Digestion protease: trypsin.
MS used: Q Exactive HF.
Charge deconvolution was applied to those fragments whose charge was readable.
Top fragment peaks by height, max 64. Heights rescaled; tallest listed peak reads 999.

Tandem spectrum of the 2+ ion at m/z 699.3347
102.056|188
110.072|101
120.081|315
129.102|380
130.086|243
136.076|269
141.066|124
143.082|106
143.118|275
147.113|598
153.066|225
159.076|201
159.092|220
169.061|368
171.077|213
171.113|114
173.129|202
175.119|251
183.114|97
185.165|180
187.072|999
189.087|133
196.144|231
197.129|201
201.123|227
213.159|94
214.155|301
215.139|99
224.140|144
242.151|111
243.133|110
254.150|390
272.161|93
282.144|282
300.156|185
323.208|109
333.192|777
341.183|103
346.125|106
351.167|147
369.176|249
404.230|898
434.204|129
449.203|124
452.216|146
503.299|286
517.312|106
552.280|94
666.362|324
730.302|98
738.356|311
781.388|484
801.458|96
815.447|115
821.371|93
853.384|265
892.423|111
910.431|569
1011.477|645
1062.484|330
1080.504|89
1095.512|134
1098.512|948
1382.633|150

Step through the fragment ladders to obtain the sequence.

The neutral mass of the precursor (m/z 699.3347, 2+) is 1396.655 Da.

y ladder from the C-terminus, baseline water + proton = 19.018:
y1 147.113: +128.095 = K
y2 333.192: +186.079 = W
y3 404.230: +71.038 = A
y4 503.299: +99.069 = V
y5 666.362: +163.063 = Y
y6 781.388: +115.026 = D
y7 910.431: +129.043 = E
y8 1011.477: +101.046 = T
y9 1098.512: +87.035 = S
Subtract the last y ion from the whole peptide (MH+): 299.15 = a gap (could be L/I + W, in either order)

b ladder as read from the N-terminus, with a proton (1.007) as the base:
b 187.072: +186.065 = a gap (could be W, or A + D, or E + G, in either order)
b 300.156: +113.084 = L/I

These singly charged ions give only part of the sequence: {186.065}LSTEDYVAWK. I and L are not distinguished.

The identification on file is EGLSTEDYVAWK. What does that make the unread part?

EG weighs 186.064, for the gap of 186.065.
Total: 1396.651 Da calculated, 1396.655 Da from the precursor.

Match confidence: near certain
Marked peaks: 147.113 is y1, 333.192 is y2, 404.230 is y3, 503.299 is y4, 666.362 is y5, 781.388 is y6, 910.431 is y7, 1011.477 is y8, 1098.512 is y9, 187.072 is b2, 300.156 is b3, 129.102 is y1-H2O, 130.086 is y1-NH3, 892.423 is y7-H2O, 1080.504 is y9-H2O, 169.061 is b2-H2O, 282.144 is b3-H2O, 369.176 is b4-H2O, 102.056 is a1, 159.076 is a2, 272.161 is a3, 143.118 is GL-CO internal, 171.077 is ST-H2O internal, 171.113 is GL internal, 173.129 is LS-CO internal, 183.114 is LS-H2O internal, 189.087 is ST internal, 201.123 is LS internal, 346.125 is TED internal, 449.203 is DYVA internal, 136.076 is imm(Y), 159.092 is imm(W)